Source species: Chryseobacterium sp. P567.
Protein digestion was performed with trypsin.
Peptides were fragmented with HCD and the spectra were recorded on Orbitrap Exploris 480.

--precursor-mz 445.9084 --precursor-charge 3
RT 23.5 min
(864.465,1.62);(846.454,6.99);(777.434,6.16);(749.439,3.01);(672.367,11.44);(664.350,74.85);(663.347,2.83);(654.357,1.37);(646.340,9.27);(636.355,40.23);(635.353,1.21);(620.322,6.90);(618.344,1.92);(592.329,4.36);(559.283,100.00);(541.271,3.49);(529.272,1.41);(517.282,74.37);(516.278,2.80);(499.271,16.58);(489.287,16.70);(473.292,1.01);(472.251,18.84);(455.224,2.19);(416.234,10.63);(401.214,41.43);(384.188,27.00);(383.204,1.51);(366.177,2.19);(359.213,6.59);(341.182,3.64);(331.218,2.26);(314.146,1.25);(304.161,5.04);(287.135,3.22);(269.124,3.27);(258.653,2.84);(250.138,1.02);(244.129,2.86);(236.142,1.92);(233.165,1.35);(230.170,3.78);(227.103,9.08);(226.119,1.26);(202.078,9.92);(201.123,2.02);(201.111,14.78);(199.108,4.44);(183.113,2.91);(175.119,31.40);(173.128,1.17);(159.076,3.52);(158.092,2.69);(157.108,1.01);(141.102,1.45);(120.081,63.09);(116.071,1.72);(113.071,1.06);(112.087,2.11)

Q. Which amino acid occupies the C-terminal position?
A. Arginine (R)

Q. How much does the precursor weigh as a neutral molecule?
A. That works out to 1334.703 Da: (m/z − 1.00728) × 3.

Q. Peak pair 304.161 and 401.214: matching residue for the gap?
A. Gap of 97.053 observed, consistent with residue mass 97.053 for proline (P).

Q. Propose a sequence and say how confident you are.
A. (+229.16)-EGTFISAPER (99%)

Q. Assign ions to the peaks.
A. imm(R-NH3) (112.087) | imm(F) (120.081) | y1-H2O (157.108) | y1-NH3 (158.092) | int. GT (159.076) | int. IS-CO (173.128) | y1 (175.119) | int. IS-H2O (183.113) | int. PE-CO (199.108) | y3 2+ (201.111) | int. IS (201.123) | int. PE (227.103) | cleaved tag (230.170) | y2-NH3 (287.135) | y2 (304.161) | a1 (331.218) | b1 (359.213) | y3-H2O (383.204) | y3-NH3 (384.188) | y3 (401.214) | b2 (416.234) | y4-NH3 (455.224) | y4 (472.251) | a3 (489.287) | b3-H2O (499.271) | b3 (517.282) | y5-H2O (541.271) | y5 (559.283) | a4 (636.355) | b4-H2O (646.340) | y6-H2O (654.357) | b4 (664.350) | y6 (672.367) | a5 (749.439) | b5 (777.434) | b6-H2O (846.454) | b6 (864.465)